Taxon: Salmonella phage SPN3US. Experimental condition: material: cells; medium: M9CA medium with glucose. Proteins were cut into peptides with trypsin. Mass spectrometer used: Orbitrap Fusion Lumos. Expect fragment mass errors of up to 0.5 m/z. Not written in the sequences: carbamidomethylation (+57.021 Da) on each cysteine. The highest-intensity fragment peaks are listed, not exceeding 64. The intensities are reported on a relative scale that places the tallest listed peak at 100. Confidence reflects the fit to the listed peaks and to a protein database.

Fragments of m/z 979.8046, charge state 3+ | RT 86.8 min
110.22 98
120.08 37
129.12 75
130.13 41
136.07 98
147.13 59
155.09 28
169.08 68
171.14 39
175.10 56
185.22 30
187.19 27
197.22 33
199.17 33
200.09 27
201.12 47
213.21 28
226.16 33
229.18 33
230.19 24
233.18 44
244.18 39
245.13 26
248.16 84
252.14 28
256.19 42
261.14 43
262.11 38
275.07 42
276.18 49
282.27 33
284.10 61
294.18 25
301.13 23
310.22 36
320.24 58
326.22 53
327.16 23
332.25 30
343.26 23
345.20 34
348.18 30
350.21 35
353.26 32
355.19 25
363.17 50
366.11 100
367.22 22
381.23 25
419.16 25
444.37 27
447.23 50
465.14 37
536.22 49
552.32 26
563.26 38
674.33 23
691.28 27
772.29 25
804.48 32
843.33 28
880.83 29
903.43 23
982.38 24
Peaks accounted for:
110.22: immonium H
129.12: y(1)-H2O
136.07: immonium Y
147.13: y(1)
233.18: b(3)^2
248.16: y(2)
282.27: y(5)^2
348.18: b(2)-H2O
363.17: y(3)
366.11: b(2)
367.22: b(2) 13C
447.23: b(3)-H2O
465.14: b(3)
536.22: b(4)
563.26: y(5)
674.33: y(6)-NH3
691.28: y(6)
804.48: y(7)
903.43: y(8)
982.38: b(7)
Candidates:
* [+42.0106]-HWVAPWYSESDYEVDKVIQSLDTK - outside chance
Observed mass: 2936.392 Da